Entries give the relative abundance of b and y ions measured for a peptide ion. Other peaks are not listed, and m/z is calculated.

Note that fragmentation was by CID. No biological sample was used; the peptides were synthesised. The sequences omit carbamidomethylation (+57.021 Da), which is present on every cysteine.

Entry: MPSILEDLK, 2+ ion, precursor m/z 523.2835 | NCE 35
147.113	1	y1
229.101	10	b2
260.197	53	y2
309.179	1	y5++
316.133	4	b3
365.721	1	y6++
375.224	5	y3
409.237	3	y7++
429.217	5	b4
457.763	100	y8++
504.266	11	y4
542.301	5	b5
617.350	39	y5
671.343	4	b6
730.435	10	y6
786.370	95	b7
817.467	48	y7
899.454	3	b8
914.519	64	y8

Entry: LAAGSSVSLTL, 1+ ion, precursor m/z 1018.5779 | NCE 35
313.187	3	b4
346.234	1	y3
400.219	4	b5
433.266	2	y4
487.251	5	b6
532.334	6	y5
586.320	25	b7
619.366	8	y6
673.352	16	b8
706.398	3	y7
763.420	11	y8
786.436	66	b9
834.457	31	y9
887.483	100	b10
905.494	18	y10

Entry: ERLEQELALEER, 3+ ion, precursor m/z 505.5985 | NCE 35
152.584	1	y2++
175.119	2	y1
200.121	1	b3++
217.106	1	y3++
264.642	1	b4++
273.648	14	y4++
286.151	1	b2
304.162	18	y2
309.166	12	y5++
328.672	3	b5++
365.708	11	y6++
393.193	17	b6++
399.235	2	b3
430.230	2	y7++
433.204	72	y3
449.735	78	b7++
485.254	100	b8++
528.278	14	b4
541.796	40	b9++
546.288	98	y4
606.317	19	b10++
615.322	1	y10++
617.325	97	y5
656.336	3	b5
670.838	3	b11++
693.373	1	y11++
730.409	9	y6
785.379	18	b6
859.452	2	y7
898.463	9	b7
969.500	14	b8
987.511	1	y8
1082.584	1	b9

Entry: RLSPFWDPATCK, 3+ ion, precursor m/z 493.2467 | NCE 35
147.113	1	y1
179.116	1	b3++
204.599	1	y3++
227.642	3	b4++
240.118	1	y4++
270.192	4	b2
288.644	100	y5++
301.176	4	b5++
307.143	2	y2
346.158	35	y6++
357.224	19	b3
394.216	29	b6++
408.191	7	y3
439.197	42	y7++
451.730	70	b7++
454.277	5	b4
479.228	9	y4
500.256	2	b8++
512.732	1	y8++
535.775	2	b9++
561.258	1	y9++
576.281	89	y5
586.298	3	b10++
601.346	68	b5
604.774	1	y10++
661.316	1	y11++
666.314	3	b11++
691.308	31	y6
787.425	15	b6
877.387	11	y7
902.452	35	b7
1024.456	1	y8
1070.542	1	b9

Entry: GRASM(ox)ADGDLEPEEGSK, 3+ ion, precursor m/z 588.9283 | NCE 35
214.130	1	b2
234.145	1	y2
260.121	1	b5++
275.129	1	y5++
285.167	1	b3
291.166	2	y3
295.639	1	b6++
323.656	24	y6++
353.153	3	b7++
372.199	1	b4
381.664	1	b8++
388.177	3	y7++
420.209	2	y4
439.177	6	b9++
444.719	6	y8++
495.719	31	b10++
502.233	2	y9++
519.234	2	b5
530.743	4	y10++
549.251	2	y5
560.240	100	b11++
608.767	1	b12++
623.775	1	y12++
646.304	73	y6
673.288	2	b13++
697.293	1	y13++
705.298	2	b7
737.809	17	b14++
762.320	2	b8
766.320	1	b15++
775.347	26	y7
776.328	11	y15++
809.836	4	b16++
854.378	1	y16++
877.347	5	b9
888.431	4	y8
990.431	3	b10
1003.458	1	y9
1060.479	2	y10
1119.474	6	b11

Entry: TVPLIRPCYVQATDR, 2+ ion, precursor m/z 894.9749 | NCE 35
290.146	2	y2
298.176	1	b3
389.253	1	b7++
391.194	17	y3
411.260	2	b4
462.231	3	y4
469.268	1	b8++
524.344	3	b5
555.256	6	y9++
590.289	4	y5
600.334	1	b10++
633.306	4	y10++
664.363	2	b11++
680.445	18	b6
689.358	11	y6
746.390	2	y12++
750.406	1	b13++
777.498	9	b7
794.917	52	y13++
844.451	7	y14++
852.421	15	y7
937.529	3	b8
1012.452	4	y8
1100.592	3	b9
1109.504	98	y9
1199.661	8	b10
1265.606	1	y10
1327.719	11	b11
1378.690	1	y11
1398.756	9	b12
1491.774	1	y12
1499.804	3	b13
1588.826	1	y13
1614.831	100	b14

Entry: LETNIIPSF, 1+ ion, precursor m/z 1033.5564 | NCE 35
344.182	1	b3
350.171	4	y3
458.225	4	b4
463.255	10	y4
571.309	22	b5
576.339	2	y5
684.393	100	b6
690.382	2	y6
781.445	2	b7
791.430	1	y7
868.477	22	b8
920.472	1	y8

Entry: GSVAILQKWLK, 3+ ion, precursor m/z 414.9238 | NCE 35
145.061	8	b2
147.113	1	y1
223.642	1	y3++
244.129	3	b3
260.197	2	y2
287.689	1	y4++
315.166	2	b4
351.719	1	y5++
399.248	1	b8++
408.261	2	y6++
428.250	1	b5
446.276	2	y3
464.803	14	y7++
500.321	80	y8++
541.334	1	b6
549.855	100	y9++
574.371	1	y4
593.371	2	y10++
669.393	1	b7
702.430	1	y5
797.488	1	b8
815.514	1	y6

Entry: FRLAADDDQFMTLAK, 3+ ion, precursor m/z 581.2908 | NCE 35
209.134	1	b3++
218.150	6	y2
280.171	1	b5++
282.165	1	y5++
304.177	4	b2
331.234	6	y3
337.685	2	b6++
355.699	20	y6++
395.198	7	b7++
417.261	4	b3
419.728	8	y7++
432.282	25	y4
452.712	28	b8++
477.242	7	y8++
488.298	37	b4
516.741	73	b9++
534.755	9	y9++
559.335	32	b5
563.322	100	y5
590.275	16	b10++
592.269	3	y10++
627.787	5	y11++
655.795	9	b11++
663.306	3	y12++
674.362	21	b6
706.319	16	b12++
710.391	57	y6
719.848	3	y13++
762.861	17	b13++
789.389	36	b7
797.898	4	y14++
798.380	30	b14++
838.449	10	y7
904.416	8	b8
953.476	2	y8
1032.474	7	b9
1068.503	1	y9
1179.543	1	b10
1183.530	1	y10
1254.567	1	y11

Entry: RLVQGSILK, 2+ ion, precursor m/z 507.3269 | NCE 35
147.113	5	y1
249.163	1	b4++
260.197	22	y2
270.192	1	b2
321.190	5	b6++
323.200	1	y6++
369.261	6	b3
373.281	5	y3
377.732	1	b7++
429.276	1	y8++
434.274	2	b8++
460.313	2	y4
497.319	10	b4
517.334	4	y5
554.341	3	b5
641.373	20	b6
645.393	3	y6
744.461	3	y7
754.457	100	b7
857.545	5	y8
867.541	89	b8

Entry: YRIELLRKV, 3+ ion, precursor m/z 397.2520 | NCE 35
118.086	2	y1
217.132	1	b3++
246.181	3	y2
258.187	10	y4++
281.653	16	b4++
314.729	100	y5++
320.172	13	b2
338.195	17	b5++
379.250	30	y6++
394.737	1	b6++
402.282	9	y3
433.256	9	b3
435.792	9	y7++
472.787	16	b7++
513.843	4	y8++
515.366	35	y4
536.835	33	b8++
562.298	65	b4
628.450	13	y5
675.382	15	b5
757.493	1	y6
788.466	1	b6